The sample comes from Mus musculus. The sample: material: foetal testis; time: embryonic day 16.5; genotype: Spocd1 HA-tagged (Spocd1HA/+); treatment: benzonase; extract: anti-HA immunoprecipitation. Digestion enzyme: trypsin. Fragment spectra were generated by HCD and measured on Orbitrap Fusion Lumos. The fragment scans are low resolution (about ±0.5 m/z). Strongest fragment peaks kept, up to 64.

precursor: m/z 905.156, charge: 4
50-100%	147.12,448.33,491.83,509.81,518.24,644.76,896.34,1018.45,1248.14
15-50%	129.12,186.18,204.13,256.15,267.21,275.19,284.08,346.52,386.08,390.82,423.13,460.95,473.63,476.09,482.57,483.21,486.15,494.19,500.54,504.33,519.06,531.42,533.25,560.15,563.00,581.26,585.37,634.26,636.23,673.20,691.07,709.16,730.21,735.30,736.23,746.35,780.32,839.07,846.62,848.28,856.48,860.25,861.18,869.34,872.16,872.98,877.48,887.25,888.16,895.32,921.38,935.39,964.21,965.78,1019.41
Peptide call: EHGVASQADSAAPSERFEGPC[+57.0215]IDSTPWTTEEQK
How sure: 0.99
Modified residues: carbamidomethylation on C21 | Molecular formula: C152H229N43O58S | Theoretical neutral mass: 3616.6012 Da | Matched intensity: 47% | Cleavages seen: 18 of 32 | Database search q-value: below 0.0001 | Precursor neutral mass: 3616.595 Da
Fragment ions:
147.12 → y1
267.21 → b2 or y4^2
275.19 → y2
386.08 → y3-H2O
390.82 → b8^2
423.13 → b4
448.33 → b9^2
491.83 → b10^2
494.19 → b5
509.81 → y8^2
533.25 → y4
560.15 → y9^2
563.00 → b12^2
581.26 → b6
634.26 → y5
709.16 → b7
735.30 → y6
736.23 → y6 13C
780.32 → b8
846.62 → y14^2
895.32 → b9
921.38 → y7
935.39 → b18^2
964.21 → b19^2
1018.45 → y8
1019.41 → y8 13C